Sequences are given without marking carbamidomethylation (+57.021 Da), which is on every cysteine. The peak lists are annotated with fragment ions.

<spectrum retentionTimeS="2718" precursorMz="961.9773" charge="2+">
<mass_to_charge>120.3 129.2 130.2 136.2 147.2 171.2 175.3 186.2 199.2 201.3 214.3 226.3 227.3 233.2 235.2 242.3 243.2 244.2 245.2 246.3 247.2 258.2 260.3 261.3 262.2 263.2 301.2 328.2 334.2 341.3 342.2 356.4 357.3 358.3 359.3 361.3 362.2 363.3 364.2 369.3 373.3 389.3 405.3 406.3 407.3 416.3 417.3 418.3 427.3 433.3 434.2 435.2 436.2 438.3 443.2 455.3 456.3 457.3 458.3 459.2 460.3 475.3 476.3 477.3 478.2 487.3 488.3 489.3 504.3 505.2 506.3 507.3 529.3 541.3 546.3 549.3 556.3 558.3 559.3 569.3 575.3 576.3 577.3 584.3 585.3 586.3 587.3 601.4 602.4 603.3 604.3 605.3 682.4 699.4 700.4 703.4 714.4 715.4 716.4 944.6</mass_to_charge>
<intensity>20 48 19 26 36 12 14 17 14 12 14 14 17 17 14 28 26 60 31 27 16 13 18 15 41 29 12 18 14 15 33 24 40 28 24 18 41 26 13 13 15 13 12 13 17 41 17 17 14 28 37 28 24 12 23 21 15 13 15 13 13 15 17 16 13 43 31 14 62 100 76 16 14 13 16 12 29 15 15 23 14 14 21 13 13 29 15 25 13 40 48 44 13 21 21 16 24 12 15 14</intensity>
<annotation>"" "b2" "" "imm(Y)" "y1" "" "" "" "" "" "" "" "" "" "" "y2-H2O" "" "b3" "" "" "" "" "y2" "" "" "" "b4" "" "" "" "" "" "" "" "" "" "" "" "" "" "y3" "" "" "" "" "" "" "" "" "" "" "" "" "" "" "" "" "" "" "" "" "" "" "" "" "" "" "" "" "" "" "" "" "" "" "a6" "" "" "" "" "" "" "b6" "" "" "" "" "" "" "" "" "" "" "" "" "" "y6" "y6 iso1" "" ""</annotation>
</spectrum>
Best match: GADGYLLKDM(ox)EPEDLLK (0.99)
Modified residues: oxidation on M10
Chemical formula: C84H135N19O30S
Calculated monoisotopic mass: 1921.9343 Da
Mass error: +3.0 ppm
Intensity explained: 14%
Order not shown by the fragments: G1-A2, Y5-L6, L7-E11, P12-D14

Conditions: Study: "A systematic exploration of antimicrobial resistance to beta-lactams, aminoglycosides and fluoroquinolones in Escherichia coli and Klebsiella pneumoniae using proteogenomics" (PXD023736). Sample: Escherichia coli. Conditions of this sample: material: cell pellet; medium: Mueller-Hinton II broth; time: overnight culture. The peptides result from digestion with trypsin. The spectra come from Orbitrap Fusion Lumos, and fragmentation was by HCD. MS2 resolution: low (0.5 m/z tolerance).